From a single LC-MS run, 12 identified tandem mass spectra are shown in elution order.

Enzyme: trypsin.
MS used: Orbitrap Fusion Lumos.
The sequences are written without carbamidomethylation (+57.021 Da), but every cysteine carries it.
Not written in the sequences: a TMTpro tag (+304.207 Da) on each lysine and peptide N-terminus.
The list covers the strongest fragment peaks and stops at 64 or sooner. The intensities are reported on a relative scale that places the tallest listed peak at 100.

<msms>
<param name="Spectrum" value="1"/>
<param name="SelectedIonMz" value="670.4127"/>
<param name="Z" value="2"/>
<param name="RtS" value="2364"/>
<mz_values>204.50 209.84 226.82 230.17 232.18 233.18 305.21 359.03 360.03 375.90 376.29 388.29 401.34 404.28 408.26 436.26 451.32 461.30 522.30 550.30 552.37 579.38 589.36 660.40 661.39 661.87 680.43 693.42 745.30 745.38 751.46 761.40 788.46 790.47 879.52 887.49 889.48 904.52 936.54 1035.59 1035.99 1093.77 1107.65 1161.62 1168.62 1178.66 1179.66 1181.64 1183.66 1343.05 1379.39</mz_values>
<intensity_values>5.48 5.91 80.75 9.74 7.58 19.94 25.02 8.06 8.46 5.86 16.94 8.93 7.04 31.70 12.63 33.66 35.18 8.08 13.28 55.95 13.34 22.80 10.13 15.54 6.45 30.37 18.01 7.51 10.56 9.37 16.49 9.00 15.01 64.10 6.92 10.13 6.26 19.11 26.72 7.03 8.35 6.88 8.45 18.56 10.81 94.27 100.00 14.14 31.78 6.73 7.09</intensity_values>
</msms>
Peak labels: 305.21 -> cleaved tag, 376.29 -> a_1, 404.28 -> b_1, 451.32 -> y_1, 461.30 -> b_2, 552.37 -> y_2, 589.36 -> b_4, 660.40 -> b_5, 680.43 -> y_3, 751.46 -> y_4, 788.46 -> b_6, 879.52 -> y_6, 936.54 -> y_7
Interpretation: VGGAAQTK
Match probability: 0.99
Cleavages seen: 6 of 7

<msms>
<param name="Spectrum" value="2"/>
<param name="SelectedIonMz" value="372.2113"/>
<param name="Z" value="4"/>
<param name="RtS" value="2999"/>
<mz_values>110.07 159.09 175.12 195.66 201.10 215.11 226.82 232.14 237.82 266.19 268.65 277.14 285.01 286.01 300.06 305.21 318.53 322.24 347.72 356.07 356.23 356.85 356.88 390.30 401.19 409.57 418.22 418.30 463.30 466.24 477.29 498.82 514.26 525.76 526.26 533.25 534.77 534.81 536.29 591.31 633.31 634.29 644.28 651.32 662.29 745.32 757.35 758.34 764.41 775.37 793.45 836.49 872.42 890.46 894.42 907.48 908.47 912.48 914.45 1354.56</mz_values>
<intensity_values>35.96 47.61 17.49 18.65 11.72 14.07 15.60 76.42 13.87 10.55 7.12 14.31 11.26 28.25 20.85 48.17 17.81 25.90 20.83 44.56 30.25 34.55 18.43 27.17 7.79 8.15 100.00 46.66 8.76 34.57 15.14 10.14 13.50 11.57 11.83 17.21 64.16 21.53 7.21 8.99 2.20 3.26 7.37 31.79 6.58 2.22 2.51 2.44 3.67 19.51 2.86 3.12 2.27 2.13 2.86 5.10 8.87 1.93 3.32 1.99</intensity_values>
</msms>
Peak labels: 110.07 -> imm H, 159.09 -> imm W, 175.12 -> y_1, 201.10 -> y_3-NH3++, 215.11 -> y_2-NH3, 232.14 -> y_2, 237.82 -> b_3+++, 305.21 -> cleaved tag, 318.53 -> b_5+++, 347.72 -> b_3-NH3++, 356.23 -> b_3++, 356.85 -> y_8+++, 356.88 -> b_6+++, 390.30 -> a_1, 401.19 -> y_3-NH3, 418.22 -> y_3, 418.30 -> b_1, 466.24 -> y_7++, 477.29 -> b_5++, 514.26 -> int RLED, 525.76 -> y_8-H2O++, 526.26 -> y_8-NH3++, 533.25 -> y_4, 534.77 -> y_8++, 534.81 -> b_6++, 536.29 -> int HRLE, 644.28 -> y_5-H2O, 662.29 -> y_5, 757.35 -> y_6-H2O, 758.34 -> y_6-NH3, 775.37 -> y_6, 914.45 -> y_7-NH3
Interpretation: IHRLEDWGR
Match probability: 0.99
Cleavages seen: 8 of 8

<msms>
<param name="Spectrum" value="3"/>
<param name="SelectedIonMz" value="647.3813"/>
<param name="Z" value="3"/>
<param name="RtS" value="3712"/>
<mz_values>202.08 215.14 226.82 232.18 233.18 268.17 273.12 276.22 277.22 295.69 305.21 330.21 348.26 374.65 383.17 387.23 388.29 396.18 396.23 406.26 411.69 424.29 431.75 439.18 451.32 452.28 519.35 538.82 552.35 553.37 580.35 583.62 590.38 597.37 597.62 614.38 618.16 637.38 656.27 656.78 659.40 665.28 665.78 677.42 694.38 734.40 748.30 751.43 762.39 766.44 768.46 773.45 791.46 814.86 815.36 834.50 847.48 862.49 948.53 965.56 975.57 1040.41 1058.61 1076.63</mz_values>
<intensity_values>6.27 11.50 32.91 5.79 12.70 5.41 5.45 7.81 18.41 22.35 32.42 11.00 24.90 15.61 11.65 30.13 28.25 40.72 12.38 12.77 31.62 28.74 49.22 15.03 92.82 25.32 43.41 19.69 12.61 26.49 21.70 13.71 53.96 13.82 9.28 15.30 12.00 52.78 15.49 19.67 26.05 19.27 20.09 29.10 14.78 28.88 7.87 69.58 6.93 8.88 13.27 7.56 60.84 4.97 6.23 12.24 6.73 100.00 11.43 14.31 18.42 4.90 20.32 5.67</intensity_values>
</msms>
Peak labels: 202.08 -> int SN, 215.14 -> int IT, 273.12 -> int ASN, 305.21 -> cleaved tag, 406.26 -> b_1, 451.32 -> y_1, 519.35 -> b_2, 590.38 -> b_3, 637.38 -> y_3, 659.40 -> b_4-H2O, 677.42 -> b_4, 734.40 -> y_4-NH3, 751.43 -> y_4, 773.45 -> b_5-H2O, 791.46 -> b_5, 834.50 -> a_6, 847.48 -> y_5-NH3, 862.49 -> b_6, 948.53 -> y_6-NH3, 965.56 -> y_6, 975.57 -> b_7, 1058.61 -> b_8-H2O, 1076.63 -> b_8
Interpretation: TIASNAITINGEK
Match probability: 0.99
Cleavages seen: 11 of 12

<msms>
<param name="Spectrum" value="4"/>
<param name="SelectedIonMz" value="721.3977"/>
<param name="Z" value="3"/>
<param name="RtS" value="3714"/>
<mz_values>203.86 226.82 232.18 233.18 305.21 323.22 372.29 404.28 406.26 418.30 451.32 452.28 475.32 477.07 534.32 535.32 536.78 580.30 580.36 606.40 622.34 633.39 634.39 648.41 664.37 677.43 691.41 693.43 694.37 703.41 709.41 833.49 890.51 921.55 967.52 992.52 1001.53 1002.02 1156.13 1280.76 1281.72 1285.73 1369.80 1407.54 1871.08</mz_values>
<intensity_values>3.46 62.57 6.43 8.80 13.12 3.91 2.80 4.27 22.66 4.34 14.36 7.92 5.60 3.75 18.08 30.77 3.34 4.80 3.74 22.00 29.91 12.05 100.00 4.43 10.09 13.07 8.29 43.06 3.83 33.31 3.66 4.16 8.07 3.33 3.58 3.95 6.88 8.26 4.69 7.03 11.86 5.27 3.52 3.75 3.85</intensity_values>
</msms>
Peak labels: 305.21 -> cleaved tag, 404.28 -> b_1, 451.32 -> y_1, 535.32 -> b_2, 536.78 -> y_6++, 580.30 -> y_7++, 580.36 -> y_2, 648.41 -> b_3, 709.41 -> y_3, 833.49 -> b_5, 890.51 -> b_6
Interpretation: VMLNAGLSPEHEEK
Match probability: 0.90
Cleavages seen: 10 of 13

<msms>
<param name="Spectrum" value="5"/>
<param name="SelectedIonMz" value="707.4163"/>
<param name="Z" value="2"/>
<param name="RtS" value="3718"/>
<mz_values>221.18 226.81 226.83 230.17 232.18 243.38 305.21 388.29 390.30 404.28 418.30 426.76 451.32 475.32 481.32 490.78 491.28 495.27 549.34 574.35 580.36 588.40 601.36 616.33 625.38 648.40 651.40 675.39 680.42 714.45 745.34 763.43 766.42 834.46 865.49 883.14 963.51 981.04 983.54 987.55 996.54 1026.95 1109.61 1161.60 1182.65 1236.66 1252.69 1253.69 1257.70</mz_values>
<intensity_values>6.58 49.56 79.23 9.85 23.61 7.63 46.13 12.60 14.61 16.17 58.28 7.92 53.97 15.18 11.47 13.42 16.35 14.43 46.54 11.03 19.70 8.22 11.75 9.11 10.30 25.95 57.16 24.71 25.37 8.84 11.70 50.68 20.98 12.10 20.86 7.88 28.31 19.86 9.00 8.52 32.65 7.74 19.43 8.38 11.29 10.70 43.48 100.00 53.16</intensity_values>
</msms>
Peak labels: 305.21 -> cleaved tag, 390.30 -> a_1, 418.30 -> b_1, 451.32 -> y_1, 549.34 -> b_2, 580.36 -> y_2, 648.40 -> b_3, 651.40 -> y_3, 763.43 -> b_4, 766.42 -> y_4, 834.46 -> b_5, 865.49 -> y_5, 963.51 -> b_6, 996.54 -> y_6
Interpretation: LMVDAEK
Match probability: 0.99
Cleavages seen: 6 of 6

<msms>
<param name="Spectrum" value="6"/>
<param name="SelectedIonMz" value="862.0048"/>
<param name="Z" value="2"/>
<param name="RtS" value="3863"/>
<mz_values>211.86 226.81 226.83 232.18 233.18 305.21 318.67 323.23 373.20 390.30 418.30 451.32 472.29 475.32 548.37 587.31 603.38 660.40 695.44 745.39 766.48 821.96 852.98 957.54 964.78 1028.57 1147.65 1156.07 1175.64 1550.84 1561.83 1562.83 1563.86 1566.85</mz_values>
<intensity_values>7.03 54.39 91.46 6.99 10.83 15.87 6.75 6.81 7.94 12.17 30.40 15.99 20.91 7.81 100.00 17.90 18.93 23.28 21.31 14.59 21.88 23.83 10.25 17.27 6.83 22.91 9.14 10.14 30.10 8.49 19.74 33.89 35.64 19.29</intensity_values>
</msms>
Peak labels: 305.21 -> cleaved tag, 390.30 -> a_1, 418.30 -> b_1, 451.32 -> y_1, 475.32 -> b_2, 548.37 -> y_2, 603.38 -> b_3, 660.40 -> b_4, 695.44 -> y_3, 766.48 -> y_4, 957.54 -> b_7, 1028.57 -> b_8, 1175.64 -> b_9
Interpretation: IGQGPAEAFPK
Match probability: 0.99
Cleavages seen: 8 of 10

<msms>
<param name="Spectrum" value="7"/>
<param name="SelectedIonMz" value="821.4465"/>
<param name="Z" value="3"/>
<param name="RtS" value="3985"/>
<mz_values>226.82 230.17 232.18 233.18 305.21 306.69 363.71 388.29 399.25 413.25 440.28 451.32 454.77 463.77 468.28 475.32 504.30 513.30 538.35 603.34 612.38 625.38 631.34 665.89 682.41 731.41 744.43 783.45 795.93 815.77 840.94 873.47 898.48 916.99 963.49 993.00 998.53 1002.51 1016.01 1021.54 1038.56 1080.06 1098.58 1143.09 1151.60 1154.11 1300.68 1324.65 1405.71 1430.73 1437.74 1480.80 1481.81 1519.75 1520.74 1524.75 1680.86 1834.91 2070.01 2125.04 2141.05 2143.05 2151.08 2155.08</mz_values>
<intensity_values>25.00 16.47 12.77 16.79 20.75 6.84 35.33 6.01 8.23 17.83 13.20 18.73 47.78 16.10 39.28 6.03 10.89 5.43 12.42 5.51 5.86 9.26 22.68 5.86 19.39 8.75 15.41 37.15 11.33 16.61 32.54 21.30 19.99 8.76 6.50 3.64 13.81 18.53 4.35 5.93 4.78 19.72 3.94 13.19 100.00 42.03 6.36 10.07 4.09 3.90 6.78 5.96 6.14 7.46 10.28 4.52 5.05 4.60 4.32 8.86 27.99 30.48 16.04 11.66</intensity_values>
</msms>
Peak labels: 305.21 -> cleaved tag, 306.69 -> b_3++, 363.71 -> b_4++, 413.25 -> b_5++, 454.77 -> b_6-H2O++, 463.77 -> b_6++, 475.32 -> b_2, 504.30 -> b_7-H2O++, 513.30 -> b_7++, 612.38 -> b_3, 815.77 -> prec-NH3+++, 1021.54 -> y_9, 1324.65 -> y_12, 1437.74 -> y_13, 1480.80 -> b_12-H2O, 1481.81 -> b_12-H2O isotope
Interpretation: LGHNVTVISESGINTYAQVR
Match probability: 0.90
Cleavages seen: 8 of 19

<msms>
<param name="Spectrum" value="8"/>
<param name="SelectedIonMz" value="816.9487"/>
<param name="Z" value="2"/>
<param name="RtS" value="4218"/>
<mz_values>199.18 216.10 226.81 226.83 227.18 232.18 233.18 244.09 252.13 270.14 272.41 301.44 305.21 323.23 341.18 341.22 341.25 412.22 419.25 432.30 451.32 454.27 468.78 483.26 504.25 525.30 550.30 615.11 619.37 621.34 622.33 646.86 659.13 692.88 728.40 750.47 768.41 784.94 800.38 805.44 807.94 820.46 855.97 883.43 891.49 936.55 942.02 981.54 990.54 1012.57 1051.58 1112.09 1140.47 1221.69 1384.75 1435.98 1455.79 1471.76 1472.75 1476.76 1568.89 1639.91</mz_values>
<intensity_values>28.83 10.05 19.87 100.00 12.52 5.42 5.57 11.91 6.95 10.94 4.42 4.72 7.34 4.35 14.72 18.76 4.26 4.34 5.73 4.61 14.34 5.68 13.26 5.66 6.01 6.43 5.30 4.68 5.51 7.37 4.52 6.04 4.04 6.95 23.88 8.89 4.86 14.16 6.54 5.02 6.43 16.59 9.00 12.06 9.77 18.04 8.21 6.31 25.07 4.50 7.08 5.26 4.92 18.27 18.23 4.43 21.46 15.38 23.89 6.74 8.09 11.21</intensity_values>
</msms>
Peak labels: 305.21 -> cleaved tag, 419.25 -> b_1, 451.32 -> y_1, 550.30 -> b_2, 619.37 -> y_3-H2O, 621.34 -> b_3, 750.47 -> y_4, 768.41 -> b_4, 807.94 -> prec-H2O++, 883.43 -> b_5, 1012.57 -> y_6
Interpretation: NMAFDLGEK
Match probability: 0.90
Cleavages seen: 6 of 8

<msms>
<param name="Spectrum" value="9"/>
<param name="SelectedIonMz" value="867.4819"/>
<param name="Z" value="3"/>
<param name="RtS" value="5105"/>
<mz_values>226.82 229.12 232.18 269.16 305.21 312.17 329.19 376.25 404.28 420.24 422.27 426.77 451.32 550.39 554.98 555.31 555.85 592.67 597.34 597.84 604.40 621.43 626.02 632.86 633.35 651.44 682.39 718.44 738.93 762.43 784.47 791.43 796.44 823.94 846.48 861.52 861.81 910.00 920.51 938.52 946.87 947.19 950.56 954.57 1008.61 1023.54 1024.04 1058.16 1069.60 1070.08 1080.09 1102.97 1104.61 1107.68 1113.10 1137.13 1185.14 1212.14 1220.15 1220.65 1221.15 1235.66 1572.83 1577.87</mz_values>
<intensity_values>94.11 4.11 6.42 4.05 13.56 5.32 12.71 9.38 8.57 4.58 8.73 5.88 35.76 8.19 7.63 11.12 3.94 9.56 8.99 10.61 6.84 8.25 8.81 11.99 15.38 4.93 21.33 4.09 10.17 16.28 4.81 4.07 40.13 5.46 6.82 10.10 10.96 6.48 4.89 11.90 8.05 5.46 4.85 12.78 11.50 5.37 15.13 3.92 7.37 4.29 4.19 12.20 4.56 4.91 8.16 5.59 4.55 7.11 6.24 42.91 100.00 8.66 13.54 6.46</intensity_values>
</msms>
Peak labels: 305.21 -> cleaved tag, 312.17 -> y_3-NH3, 329.19 -> y_3, 376.25 -> b_1, 762.43 -> b_5, 784.47 -> y_8, 823.94 -> b_13++, 861.81 -> prec-NH3+++, 954.57 -> y_10, 1023.54 -> b_18++, 1069.60 -> y_11, 1080.09 -> b_19++, 1113.10 -> y_22++
Interpretation: ASGLEVSENAIRDGIASAILPGR
Match probability: 0.90
Cleavages seen: 8 of 22

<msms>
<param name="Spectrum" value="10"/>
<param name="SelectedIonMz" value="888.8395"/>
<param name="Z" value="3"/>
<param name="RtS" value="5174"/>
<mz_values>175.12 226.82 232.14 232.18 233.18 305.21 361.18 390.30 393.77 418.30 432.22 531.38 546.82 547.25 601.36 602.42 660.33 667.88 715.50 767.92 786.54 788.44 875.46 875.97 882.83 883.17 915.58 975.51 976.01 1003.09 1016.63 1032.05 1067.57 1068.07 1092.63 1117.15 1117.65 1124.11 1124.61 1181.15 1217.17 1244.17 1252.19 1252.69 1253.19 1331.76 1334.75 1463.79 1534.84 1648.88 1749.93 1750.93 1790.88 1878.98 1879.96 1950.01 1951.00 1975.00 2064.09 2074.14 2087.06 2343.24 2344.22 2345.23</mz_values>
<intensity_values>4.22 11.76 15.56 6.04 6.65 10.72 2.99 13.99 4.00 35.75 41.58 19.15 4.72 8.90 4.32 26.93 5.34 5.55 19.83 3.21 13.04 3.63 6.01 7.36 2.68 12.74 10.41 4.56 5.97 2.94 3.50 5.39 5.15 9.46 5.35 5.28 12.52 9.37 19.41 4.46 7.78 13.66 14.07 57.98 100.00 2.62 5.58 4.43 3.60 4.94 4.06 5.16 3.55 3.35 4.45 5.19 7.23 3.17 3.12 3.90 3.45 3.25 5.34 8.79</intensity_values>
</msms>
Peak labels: 175.12 -> y_1, 232.14 -> y_2, 305.21 -> cleaved tag, 361.18 -> y_3, 390.30 -> a_1, 418.30 -> b_1, 432.22 -> y_4, 531.38 -> b_2, 546.82 -> y_7++, 547.25 -> y_5, 602.42 -> b_3, 660.33 -> y_6, 667.88 -> y_9++, 715.50 -> b_4, 767.92 -> y_11++, 786.54 -> b_5, 875.46 -> y_13++, 875.97 -> y_13++ isotope, 882.83 -> prec-H2O+++, 883.17 -> prec-NH3+++, 915.58 -> b_6, 975.51 -> y_15++, 976.01 -> y_15++ isotope, 1003.09 -> b_13++, 1016.63 -> b_7, 1032.05 -> y_16++, 1067.57 -> y_17++, 1068.07 -> y_17++ isotope, 1092.63 -> y_7, 1117.15 -> b_15++, 1117.65 -> b_15++ isotope, 1124.11 -> y_18++, 1124.61 -> y_18++ isotope, 1334.75 -> y_9, 1463.79 -> y_10, 1534.84 -> y_11, 1648.88 -> y_12, 1749.93 -> y_13, 1750.93 -> y_13 isotope, 1878.98 -> y_14, 1950.01 -> y_15, 1951.00 -> y_15 isotope
Interpretation: ILALAETNAELEKLDAEGR
Match probability: 0.99
Cleavages seen: 17 of 18

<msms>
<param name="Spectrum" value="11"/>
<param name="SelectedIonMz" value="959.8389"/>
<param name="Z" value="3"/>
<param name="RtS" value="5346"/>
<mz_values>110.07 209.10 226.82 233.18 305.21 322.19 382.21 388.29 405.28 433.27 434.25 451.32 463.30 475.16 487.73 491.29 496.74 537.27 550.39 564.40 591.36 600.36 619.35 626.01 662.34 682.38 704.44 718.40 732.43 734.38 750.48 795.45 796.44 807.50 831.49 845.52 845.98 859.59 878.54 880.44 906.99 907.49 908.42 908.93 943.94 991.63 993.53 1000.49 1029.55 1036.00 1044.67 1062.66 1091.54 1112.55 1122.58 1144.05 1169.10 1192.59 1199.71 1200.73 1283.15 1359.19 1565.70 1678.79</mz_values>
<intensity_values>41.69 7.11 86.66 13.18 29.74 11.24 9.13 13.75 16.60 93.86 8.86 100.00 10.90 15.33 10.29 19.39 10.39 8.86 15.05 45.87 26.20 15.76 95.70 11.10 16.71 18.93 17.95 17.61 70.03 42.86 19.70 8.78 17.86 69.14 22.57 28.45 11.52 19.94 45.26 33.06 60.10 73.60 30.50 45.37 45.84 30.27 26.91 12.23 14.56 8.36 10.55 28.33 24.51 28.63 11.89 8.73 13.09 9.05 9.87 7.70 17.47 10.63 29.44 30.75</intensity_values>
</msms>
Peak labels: 110.07 -> imm H, 209.10 -> int HA, 305.21 -> cleaved tag, 322.19 -> int IHA, 451.32 -> y_1, 463.30 -> a_1, 475.16 -> int TEED, 491.29 -> b_1, 564.40 -> y_2, 591.36 -> a_2, 600.36 -> y_8++, 619.35 -> b_2, 734.38 -> b_3, 750.48 -> y_3, 807.50 -> y_4, 878.54 -> y_5, 908.42 -> b_13++, 908.93 -> b_13++ isotope, 943.94 -> b_14++, 991.63 -> y_6, 1000.49 -> b_15++, 1036.00 -> b_16++, 1062.66 -> y_7, 1091.54 -> b_7, 1192.59 -> b_8, 1199.71 -> y_8, 1565.70 -> b_11, 1678.79 -> b_12
Interpretation: WQDGNSVTEEDIHALAGWLK
Match probability: 0.99
Cleavages seen: 14 of 19

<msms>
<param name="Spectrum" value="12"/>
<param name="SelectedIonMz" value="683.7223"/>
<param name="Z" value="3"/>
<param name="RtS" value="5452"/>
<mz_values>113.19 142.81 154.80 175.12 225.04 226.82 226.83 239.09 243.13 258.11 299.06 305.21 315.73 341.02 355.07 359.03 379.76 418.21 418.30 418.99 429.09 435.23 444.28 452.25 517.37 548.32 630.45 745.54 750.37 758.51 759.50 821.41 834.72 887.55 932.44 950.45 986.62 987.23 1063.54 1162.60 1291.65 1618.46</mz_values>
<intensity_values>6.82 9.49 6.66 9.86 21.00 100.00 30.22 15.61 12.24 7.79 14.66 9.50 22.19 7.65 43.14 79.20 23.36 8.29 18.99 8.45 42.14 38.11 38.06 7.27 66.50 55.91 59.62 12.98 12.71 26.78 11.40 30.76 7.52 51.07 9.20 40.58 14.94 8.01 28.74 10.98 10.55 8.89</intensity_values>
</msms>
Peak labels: 175.12 -> y_1, 243.13 -> int LE, 258.11 -> int QE, 305.21 -> cleaved tag, 418.21 -> y_3-NH3, 418.30 -> b_1, 435.23 -> y_3, 517.37 -> b_2, 548.32 -> y_4, 630.45 -> b_3, 750.37 -> y_6, 758.51 -> b_4, 821.41 -> y_7, 887.55 -> b_5, 932.44 -> y_8-H2O, 950.45 -> y_8, 986.62 -> b_6, 1063.54 -> y_9, 1162.60 -> y_10, 1291.65 -> y_11
Interpretation: IVIQEVLEASDIPYR
Match probability: 0.99
Cleavages seen: 12 of 14